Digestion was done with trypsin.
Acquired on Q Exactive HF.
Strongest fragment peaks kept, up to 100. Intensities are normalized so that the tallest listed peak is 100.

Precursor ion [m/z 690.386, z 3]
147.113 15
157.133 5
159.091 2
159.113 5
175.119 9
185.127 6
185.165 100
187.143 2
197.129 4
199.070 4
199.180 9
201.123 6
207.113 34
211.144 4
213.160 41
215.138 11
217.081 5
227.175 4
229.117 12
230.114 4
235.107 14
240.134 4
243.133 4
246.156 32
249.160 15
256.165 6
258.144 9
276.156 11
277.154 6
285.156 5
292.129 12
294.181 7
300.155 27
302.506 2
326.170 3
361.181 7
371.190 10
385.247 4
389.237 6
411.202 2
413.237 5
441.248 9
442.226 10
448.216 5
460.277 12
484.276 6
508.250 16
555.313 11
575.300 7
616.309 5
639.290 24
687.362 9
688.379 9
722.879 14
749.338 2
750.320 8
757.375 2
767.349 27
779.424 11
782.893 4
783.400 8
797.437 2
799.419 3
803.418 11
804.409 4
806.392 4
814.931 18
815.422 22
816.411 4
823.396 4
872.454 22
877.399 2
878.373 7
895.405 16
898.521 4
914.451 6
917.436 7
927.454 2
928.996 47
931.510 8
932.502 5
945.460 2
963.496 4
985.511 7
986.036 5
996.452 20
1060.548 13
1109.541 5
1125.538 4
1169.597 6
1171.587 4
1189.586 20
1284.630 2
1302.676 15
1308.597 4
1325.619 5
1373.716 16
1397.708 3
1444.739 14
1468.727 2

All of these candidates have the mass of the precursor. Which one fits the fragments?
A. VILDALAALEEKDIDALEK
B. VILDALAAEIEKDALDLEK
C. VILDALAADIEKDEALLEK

Candidate A: VILDALAALEEKDIDALEK.

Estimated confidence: 0.99
Peak identities: 185.165 = a2 | 928.996 = y17^2 | 213.160 = b2 | 300.155 = int(LDA) | 872.454 = y16^2 | 1189.586 = y10 | 814.931 = y15^2 | 1373.716 = y12 | 1302.676 = y11 | 147.113 = y1 | 722.879 = y13^2 | 1444.739 = y13 | 1060.548 = y9 | 460.277 = y4 | 229.117 = int(LD) | 779.424 = y14^2 | 215.138 = int(LE-28) | 276.156 = y2 | 803.418 = y7 | 371.190 = int(DALA) | 687.362 = y12^2 | 258.144 = y2-18 | 688.379 = y6 | 199.180 = int(IL-28) | 931.510 = y8 | 575.300 = y5 | 256.165 = int(ALA) | 185.127 = int(AL) | 201.123 = int(LD-28) | 389.237 = y3 | 157.133 = int(AL-28) | 413.237 = int(ILDA) | 243.133 = int(LE) | 1171.587 = y10-18 | 227.175 = int(IL)
Likely interfering peptide: IYNGLSVSELTQQMFDAR, charge 3, m/z 691.34; its peaks: 175.119 = y1 | 246.156 = y2 | 277.154 = b2 | 361.181 = y3 | 448.216 = b4 | 508.250 = y4 | 639.290 = y5 | 767.349 = y6 | 895.405 = y7 | 996.452 = y8 | 1109.541 = y9 | 1325.619 = y11